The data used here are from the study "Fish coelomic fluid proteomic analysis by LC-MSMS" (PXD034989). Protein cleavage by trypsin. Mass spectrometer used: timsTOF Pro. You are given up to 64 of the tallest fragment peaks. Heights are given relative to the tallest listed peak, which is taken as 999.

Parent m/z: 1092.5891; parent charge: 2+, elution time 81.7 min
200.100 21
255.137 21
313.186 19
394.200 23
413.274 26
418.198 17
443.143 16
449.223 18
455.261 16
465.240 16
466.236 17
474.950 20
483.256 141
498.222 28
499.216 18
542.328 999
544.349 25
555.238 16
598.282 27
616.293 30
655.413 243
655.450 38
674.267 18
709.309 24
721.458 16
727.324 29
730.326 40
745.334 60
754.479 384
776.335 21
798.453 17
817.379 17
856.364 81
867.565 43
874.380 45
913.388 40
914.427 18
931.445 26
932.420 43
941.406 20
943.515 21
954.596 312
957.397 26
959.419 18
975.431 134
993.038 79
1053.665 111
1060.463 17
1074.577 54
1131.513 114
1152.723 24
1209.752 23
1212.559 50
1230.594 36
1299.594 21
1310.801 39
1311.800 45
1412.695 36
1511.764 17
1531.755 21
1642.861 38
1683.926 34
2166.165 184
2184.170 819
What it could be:
  AQTSIDEETGVVSIVLPIQGK	99%
Elemental formula: C95H162N24O34
Calculated monoisotopic mass: 2183.1685 Da
Precursor error: -2.2 ppm
Bond coverage: 13 of 20
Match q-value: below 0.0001
Protein match: trypsin (CFI, A0A8K9XLC9)
Protein positions: 167-187
Measured neutral mass: 2183.164 Da
Order not fixed by the main ion series: A1-Q2, T3-I5, P17-K21
Ions assigned: 542.328 y5 | 2184.170 prec | 754.479 y7 | 954.596 y9 | 655.413 y6 | 483.256 b5-H2O | 975.431 b9 | 1131.513 b11 | 1053.665 y10 | 856.364 b8-H2O | 993.038 y19^2 | 745.334 b7 | 1212.559 b12-H2O | 874.380 b8 | 1311.800 y13 isotope | 867.565 y8 | 1310.801 y13 | 1642.861 b16 | 1230.594 b12 | 1412.695 b14-H2O | 1683.926 y16 | 616.293 b6 | 727.324 b7-H2O | 598.282 b6-H2O | 413.274 internal SIVL | 1152.723 y11 | 1209.752 y12 | 200.100 b2 | 1299.594 b13-H2O | 1511.764 b15-H2O